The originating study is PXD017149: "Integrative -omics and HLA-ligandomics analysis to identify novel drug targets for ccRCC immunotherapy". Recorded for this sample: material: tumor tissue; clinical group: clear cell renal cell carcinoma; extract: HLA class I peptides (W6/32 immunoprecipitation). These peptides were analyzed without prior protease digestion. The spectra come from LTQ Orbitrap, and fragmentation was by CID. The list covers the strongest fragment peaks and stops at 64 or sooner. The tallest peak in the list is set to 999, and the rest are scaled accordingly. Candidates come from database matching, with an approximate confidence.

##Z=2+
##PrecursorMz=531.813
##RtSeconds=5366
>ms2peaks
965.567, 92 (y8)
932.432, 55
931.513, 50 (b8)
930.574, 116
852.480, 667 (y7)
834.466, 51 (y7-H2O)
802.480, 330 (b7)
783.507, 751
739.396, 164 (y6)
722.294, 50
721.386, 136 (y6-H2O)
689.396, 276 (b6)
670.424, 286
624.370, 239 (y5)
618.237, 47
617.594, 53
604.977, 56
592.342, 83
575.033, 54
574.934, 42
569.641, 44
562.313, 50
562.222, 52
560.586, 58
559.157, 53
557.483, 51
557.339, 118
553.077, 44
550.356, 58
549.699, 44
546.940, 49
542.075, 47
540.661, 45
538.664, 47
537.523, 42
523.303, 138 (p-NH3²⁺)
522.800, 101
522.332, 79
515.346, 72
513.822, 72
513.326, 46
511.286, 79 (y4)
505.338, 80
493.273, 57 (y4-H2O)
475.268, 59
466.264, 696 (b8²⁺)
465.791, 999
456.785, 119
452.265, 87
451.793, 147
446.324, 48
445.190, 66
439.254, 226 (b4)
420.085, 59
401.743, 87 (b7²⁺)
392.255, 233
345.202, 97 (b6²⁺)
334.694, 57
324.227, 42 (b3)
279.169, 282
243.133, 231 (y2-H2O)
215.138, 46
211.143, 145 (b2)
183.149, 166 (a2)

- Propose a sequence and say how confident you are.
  {"PLLDLHIEL": "confident, 99%"}

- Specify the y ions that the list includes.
  y4, y5, y6, y7 and y8.